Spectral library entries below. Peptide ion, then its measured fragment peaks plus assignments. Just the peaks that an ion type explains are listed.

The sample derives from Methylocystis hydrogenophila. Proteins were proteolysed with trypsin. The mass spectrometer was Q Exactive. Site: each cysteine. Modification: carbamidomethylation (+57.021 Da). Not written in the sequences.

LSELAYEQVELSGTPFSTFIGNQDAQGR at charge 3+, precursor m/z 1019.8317
217.134, 133 internal-PF-CO | 232.141, 124 y2 | 245.129, 94 internal-PF
312.156, 73 b3-H2O | 314.148, 61 internal-PFS-H2O | 330.166, 118 b3
332.161, 79 internal-PFS | 360.199, 74 y3 | 401.204, 78 internal-SELA
421.171, 34 internal-YEQ | 431.236, 158 y4 | 443.251, 48 b4
496.274, 28 b5-H2O | 514.288, 75 b5 | 546.262, 153 y5
553.274, 36 y10++ | 580.277, 41 internal-PFSTF | 659.343, 34 b6-H2O
674.321, 90 y6 | 677.353, 71 b6 | 760.371, 29 y14-H2O++
760.870, 41 y14-H2O++ iso1 | 761.374, 50 y14-H2O++ iso2 | 769.374, 174 y14++
788.367, 200 y7 | 806.394, 66 b7 | 828.356, 51 y8-NH3
845.386, 999 y8 | 934.453, 76 b8 | 941.453, 42 y9-NH3
958.471, 482 y9 | 1015.507, 45 b9-H2O | 1033.520, 114 b9
1105.538, 217 y10 | 1144.560, 42 b10-H2O | 1162.565, 121 b10
1206.585, 158 y11 | 1275.647, 73 b11 | 1293.621, 178 y12
1362.683, 38 b12 | 1440.684, 57 y13 | 1502.730, 73 b14-H2O
1519.735, 30 y14-H2O | 1520.737, 108 b14 | 1537.741, 284 y14
1782.837, 31 y17
Match probability: 0.99

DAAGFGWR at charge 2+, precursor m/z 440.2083
88.040, 97 a1 | 101.071, 47 internal-AG-CO | 112.087, 26 imm(R-NH3)
115.087, 54 internal-AA-CO | 120.081, 307 imm(F) | 129.066, 57 internal-AG
143.082, 37 internal-AA | 158.092, 37 y1-NH3 | 159.077, 999 a2
159.091, 75 imm(W) | 175.119, 248 y1 | 187.071, 879 b2
244.110, 36 internal-GW | 258.109, 86 b3 | 283.147, 48 y4++
315.129, 42 b4 | 344.172, 27 y2-NH3 | 401.192, 37 y3-NH3
418.219, 268 y3 | 565.288, 168 y4 | 605.282, 22 y5-NH3
622.309, 621 y5 | 693.346, 542 y6
Match probability: 0.98